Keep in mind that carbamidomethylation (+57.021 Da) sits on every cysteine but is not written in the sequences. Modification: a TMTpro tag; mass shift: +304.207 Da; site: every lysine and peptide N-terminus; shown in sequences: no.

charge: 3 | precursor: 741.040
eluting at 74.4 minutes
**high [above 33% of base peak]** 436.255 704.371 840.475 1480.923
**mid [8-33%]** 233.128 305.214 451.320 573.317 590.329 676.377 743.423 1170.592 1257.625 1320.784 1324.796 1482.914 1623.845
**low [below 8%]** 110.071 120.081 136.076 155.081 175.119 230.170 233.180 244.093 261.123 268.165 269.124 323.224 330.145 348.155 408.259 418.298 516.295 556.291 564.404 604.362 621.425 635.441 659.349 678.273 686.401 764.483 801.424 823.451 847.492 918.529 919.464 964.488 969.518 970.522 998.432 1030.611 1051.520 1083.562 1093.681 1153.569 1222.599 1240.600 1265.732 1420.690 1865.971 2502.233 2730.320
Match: MPGNPYSSNEPGIGPLMR
ID confidence: 99%
Modified residues: only the fixed ones
Theoretical neutral mass: 2220.0992 Da
Share of listed intensity explained: 68%
Backbone bonds with an ion: 14 of 17
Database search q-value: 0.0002
Observed mass: 2220.098 Da
Order not shown by the fragments: P2-G3, P15-M17
Fragment ions: 136.076 = immonium Y | 155.081 = PG internal | 175.119 = y1+ | 233.128 = PY-CO internal | 244.093 = NE internal | 261.123 = PY internal | 268.165 = PGI internal | 269.124 = PGN internal | 305.214 = cleaved tag | 330.145 = PYS-H2O internal | 348.155 = PYS internal | 408.259 = a1+ | 436.255 = b1+ | 516.295 = y4+ | 556.291 = y5-NH3+ | 573.317 = y5+ | 590.329 = b3+ | 676.377 = a4+ | 678.273 = PYSSNE internal | 686.401 = y6+ | 704.371 = b4+ | 743.423 = y7+ | 801.424 = b5+ | 823.451 = y8-NH3+ | 840.475 = y8+ | 964.488 = b6+ | 969.518 = y9+ | 1051.520 = b7+ | 1083.562 = y10+ | 1153.569 = y11-NH3+ | 1170.592 = y11+ | 1240.600 = y12-NH3+ | 1257.625 = y12+ | 1420.690 = y13+

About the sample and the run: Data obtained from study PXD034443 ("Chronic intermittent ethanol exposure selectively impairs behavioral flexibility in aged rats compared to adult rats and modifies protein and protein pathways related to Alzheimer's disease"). In terms of species, the sample is from Rattus norvegicus. Sample conditions: material: hippocampus; time: aged (70 weeks old at start); tmt mix: ethanol gavage and water gavage rats; fraction: 17. The enzyme used for digestion was trypsin. What were the spectra measured on? Q Exactive HF.